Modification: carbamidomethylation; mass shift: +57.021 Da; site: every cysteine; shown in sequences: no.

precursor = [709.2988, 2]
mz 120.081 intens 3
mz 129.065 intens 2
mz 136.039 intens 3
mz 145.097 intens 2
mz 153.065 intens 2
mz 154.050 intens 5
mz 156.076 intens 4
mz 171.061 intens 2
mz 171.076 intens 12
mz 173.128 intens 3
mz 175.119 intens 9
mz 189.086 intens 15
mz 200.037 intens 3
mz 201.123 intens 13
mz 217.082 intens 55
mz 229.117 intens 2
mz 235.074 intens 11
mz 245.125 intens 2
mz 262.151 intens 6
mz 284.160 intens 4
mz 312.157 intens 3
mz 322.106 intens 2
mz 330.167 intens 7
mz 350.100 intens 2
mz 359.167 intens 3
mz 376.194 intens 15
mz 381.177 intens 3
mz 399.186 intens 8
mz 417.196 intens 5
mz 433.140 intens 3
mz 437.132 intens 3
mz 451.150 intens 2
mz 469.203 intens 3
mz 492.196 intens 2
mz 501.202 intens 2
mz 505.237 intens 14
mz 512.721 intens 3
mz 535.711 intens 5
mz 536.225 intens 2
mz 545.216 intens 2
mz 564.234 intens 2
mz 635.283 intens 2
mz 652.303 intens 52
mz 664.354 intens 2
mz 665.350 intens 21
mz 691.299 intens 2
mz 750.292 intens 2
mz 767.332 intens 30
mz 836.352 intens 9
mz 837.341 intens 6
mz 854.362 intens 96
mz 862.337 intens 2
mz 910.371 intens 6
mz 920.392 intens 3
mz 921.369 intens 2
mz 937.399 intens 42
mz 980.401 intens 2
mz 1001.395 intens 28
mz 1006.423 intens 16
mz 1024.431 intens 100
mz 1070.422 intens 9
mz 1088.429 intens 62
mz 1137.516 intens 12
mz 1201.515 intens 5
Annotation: y9-CH4SO at 1024.431, y7 at 854.362, y9 at 1088.429, b2 at 217.082, y5 at 652.303, y8-CH4SO at 937.399, y6 at 767.332, y8 at 1001.395, a2 at 189.086, y3 at 376.194, y4 at 505.237, internal IS at 201.123, y10-CH4SO at 1137.516, internal SM[Oxidation] at 235.074, y7-H2O at 836.352, y9-H2O at 1070.422, y1 at 175.119, b4-H2O at 399.186, b3 at 330.167, y2 at 262.151, y7-NH3 at 837.341, y10 at 1201.515, b4 at 417.196, y9-H2O²⁺ at 535.711, y3-NH3 at 359.167, internal SM[Oxidation]SD at 437.132, b3-H2O at 312.157, y8-CH4SO²⁺ at 469.203, internal IS-CO at 173.128, Imm-F at 120.081, y8²⁺ at 501.202, internal SM[Oxidation]S at 322.106, y2-NH3 at 245.125, y5-NH3 at 635.283, internal DI at 229.117, y8-H2O²⁺ at 492.196, b5 at 564.234, internal M[Oxidation]SD at 350.100
Shortlist:
1. TDISM[Oxidation]SDFENSR - 99%
Formula: C56H88N16O25S
Precursor error: +0.2 ppm
Backbone bonds with an ion: 10 of 11
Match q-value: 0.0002
Observed mass: 1416.583 Da
Residues the ladder does not order: T1-D2

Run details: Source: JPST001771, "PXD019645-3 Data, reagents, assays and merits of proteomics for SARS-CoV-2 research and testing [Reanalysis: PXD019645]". Sample conditions: material: cells. Proteins were subjected to digestion with trypsin. Run on Orbitrap Fusion Lumos.